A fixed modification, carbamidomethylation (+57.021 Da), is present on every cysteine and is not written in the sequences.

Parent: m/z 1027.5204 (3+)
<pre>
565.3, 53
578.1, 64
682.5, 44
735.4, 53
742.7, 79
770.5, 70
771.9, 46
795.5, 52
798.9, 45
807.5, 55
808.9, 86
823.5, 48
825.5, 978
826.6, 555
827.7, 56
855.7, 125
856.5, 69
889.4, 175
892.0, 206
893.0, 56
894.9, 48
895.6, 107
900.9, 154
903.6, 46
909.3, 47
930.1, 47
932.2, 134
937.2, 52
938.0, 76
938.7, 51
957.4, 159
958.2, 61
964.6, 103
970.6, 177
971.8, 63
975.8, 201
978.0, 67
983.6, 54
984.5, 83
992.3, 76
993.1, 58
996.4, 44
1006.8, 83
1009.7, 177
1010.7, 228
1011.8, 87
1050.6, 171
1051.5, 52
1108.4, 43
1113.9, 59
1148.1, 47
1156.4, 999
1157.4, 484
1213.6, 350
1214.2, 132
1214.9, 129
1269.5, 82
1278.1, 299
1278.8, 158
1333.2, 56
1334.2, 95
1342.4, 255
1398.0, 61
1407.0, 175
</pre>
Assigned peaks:
* 770.5 = b7
* 855.7 = y8
* 856.5 = y8 13C
* 900.9 = y17^2+
* 957.4 = y18^2+
* 970.6 = y9
* 975.8 = y27^3+
* 1006.8 = y19^2+
* 1050.6 = y20^2+
* 1156.4 = y22^2+
* 1213.6 = b23^2+ or y23^2+
* 1278.1 = y24^2+
Best hit: GVIEQENPDSVIFGHTAMGKDLSPKLAAR [very likely]
PTMs: none; Formula: C134H218N38O43S; Calculated mass: 3079.5761 Da; Matched intensity: 32%; Bond coverage: 9 of 28; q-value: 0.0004; From protein: Electron transfer flavoprotein subunit alpha (etfA, P94551); Residues: 82-110; Organism: Bacillus subtilis; Measured neutral mass: 3079.539 Da

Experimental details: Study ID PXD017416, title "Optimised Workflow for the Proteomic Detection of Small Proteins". The specimen is from Bacillus subtilis subsp. subtilis str. 168. Recorded for this sample: strain: 168 trp+; material: cells (intracellular proteins); extract: Arg-C digest; method: LTQ Orbitrap Elite, CID. For these spectra the fragmentation method was CID. MS2 resolution: low (0.5 m/z tolerance).